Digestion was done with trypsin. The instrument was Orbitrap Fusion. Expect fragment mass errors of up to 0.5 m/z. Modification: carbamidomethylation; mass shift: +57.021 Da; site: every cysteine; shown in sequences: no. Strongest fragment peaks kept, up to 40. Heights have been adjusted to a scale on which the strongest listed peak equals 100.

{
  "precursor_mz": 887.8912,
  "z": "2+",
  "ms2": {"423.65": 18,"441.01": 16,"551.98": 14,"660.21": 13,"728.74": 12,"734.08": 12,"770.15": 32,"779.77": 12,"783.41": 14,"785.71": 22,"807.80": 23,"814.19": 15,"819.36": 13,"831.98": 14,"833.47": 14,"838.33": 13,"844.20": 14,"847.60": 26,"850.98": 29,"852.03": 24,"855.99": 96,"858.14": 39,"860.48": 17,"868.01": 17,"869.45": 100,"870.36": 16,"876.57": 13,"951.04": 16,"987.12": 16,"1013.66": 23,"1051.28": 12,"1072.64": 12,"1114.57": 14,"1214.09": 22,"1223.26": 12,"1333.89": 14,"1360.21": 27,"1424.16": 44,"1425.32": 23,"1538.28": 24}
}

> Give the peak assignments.
551.98: y4+, 1214.09: y10+, 1424.16: y12+ +PI, 1538.28: y13+ +N, 770.15: y13++, 838.33: y14++ +H, 660.21: b6+, 1051.28: b9+ +EM(ox)D, 1223.26: b11+ +GD, 1425.32: y12+ iso1

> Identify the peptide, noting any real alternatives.
VHNPIVEM(ox)DGDEM(ox)TR (prob. 0.99)

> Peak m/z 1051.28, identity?
The ion b9+ gives the peak at m/z 1051.28; it corresponds to the first 9 residues (VHNPIVEMD), charge 1+.

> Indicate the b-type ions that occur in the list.
b6, b9 and b11.